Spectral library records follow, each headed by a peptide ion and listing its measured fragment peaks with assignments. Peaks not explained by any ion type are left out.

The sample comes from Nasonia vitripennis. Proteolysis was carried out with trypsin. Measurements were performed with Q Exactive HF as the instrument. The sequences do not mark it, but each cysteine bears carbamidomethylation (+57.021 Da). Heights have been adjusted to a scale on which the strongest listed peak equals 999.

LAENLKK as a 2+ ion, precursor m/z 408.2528
84.045 -> 29 Imm-E-H2O
84.081 -> 223 Imm-K-NH3
86.097 -> 999 Imm-L/I
87.056 -> 12 Imm-N
102.055 -> 37 Imm-E
129.102 -> 348 y1-H2O
130.086 -> 101 y1-NH3
147.113 -> 122 y1
157.133 -> 328 a2
185.128 -> 250 b2
242.187 -> 38 int LK
244.093 -> 36 int EN
257.197 -> 15 y2-H2O
275.207 -> 71 y2
307.189 -> 27 y5-H2O++
315.132 -> 36 int AEN
316.196 -> 10 y5++
351.712 -> 83 y6++
388.294 -> 27 y3
399.740 -> 11 precursor-NH3++
400.221 -> 40 a4
428.215 -> 40 b4
502.332 -> 55 y4
613.372 -> 36 y5-H2O
631.376 -> 135 y5
702.413 -> 103 y6
Confidence: confident

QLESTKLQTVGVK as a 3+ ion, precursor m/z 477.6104
101.071 -> 127 a1
102.055 -> 181 Imm-E
129.102 -> 999 y1-H2O
130.086 -> 311 y1-NH3
147.112 -> 493 y1
214.155 -> 94 a2
225.124 -> 68 b2-NH3
471.610 -> 118 precursor-H2O+++
503.318 -> 85 y5
530.823 -> 130 y10++
586.335 -> 131 y11-H2O++
595.340 -> 87 y11++
631.376 -> 107 y6
744.457 -> 119 y7
Confidence: confident

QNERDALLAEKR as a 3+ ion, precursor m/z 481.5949
101.071 -> 112 a1
102.055 -> 92 Imm-E
158.091 -> 91 y1-NH3
175.119 -> 652 y1
252.150 -> 169 y4++
303.213 -> 496 y2
308.691 -> 189 y5++
313.139 -> 130 b5-H2O++
313.631 -> 134 b5-NH3++
349.152 -> 108 b6-NH3++
357.660 -> 126 b6++
405.197 -> 101 b7-H2O++
432.257 -> 251 y3
475.590 -> 368 precursor-H2O+++
475.923 -> 478 precursor-NH3+++
503.290 -> 999 y4
600.841 -> 106 y10++
616.378 -> 805 y5
626.250 -> 187 b5-NH3
657.855 -> 204 y11++
697.287 -> 500 b6-NH3
714.316 -> 300 b6
729.465 -> 102 y6
810.373 -> 455 b7-NH3
827.396 -> 329 b7
Confidence: confident

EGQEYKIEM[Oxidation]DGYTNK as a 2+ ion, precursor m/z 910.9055
129.102 -> 700 y1-H2O
130.086 -> 142 y1-NH3
136.075 -> 225 Imm-Y
147.113 -> 182 y1
169.060 -> 54 b2-H2O
186.086 -> 133 int GQ
244.128 -> 193 y2-NH3
258.106 -> 120 int QE
261.155 -> 437 y2
292.164 -> 103 int YK
297.119 -> 476 b3-H2O
315.129 -> 253 b3
345.178 -> 85 y3-NH3
362.203 -> 549 y3
426.161 -> 375 b4-H2O
444.173 -> 244 b4
525.263 -> 48 y4
579.239 -> 53 a5
582.287 -> 589 y5
589.220 -> 108 b5-H2O
607.235 -> 181 b5
607.781 -> 50 y10++
689.313 -> 99 y11++
697.318 -> 159 y6
735.329 -> 125 b6
744.825 -> 44 y12-H2O++
753.835 -> 47 y12++
780.350 -> 113 y7-CH4SO
830.397 -> 278 b7-H2O
844.354 -> 142 y7
848.408 -> 382 b7
878.901 -> 999 precursor-CH4SO++
901.895 -> 600 precursor-H2O++
955.385 -> 84 y8-H2O
959.440 -> 92 b8-H2O
973.391 -> 325 y8
977.457 -> 176 b8
1022.482 -> 253 y9-CH4SO
1086.476 -> 420 y9
1150.571 -> 231 y10-CH4SO
1214.570 -> 297 y10
1239.512 -> 163 b10
1360.597 -> 46 y11-NH3
1377.625 -> 228 y11
1459.611 -> 46 b12
1506.676 -> 44 y12
Confidence: confident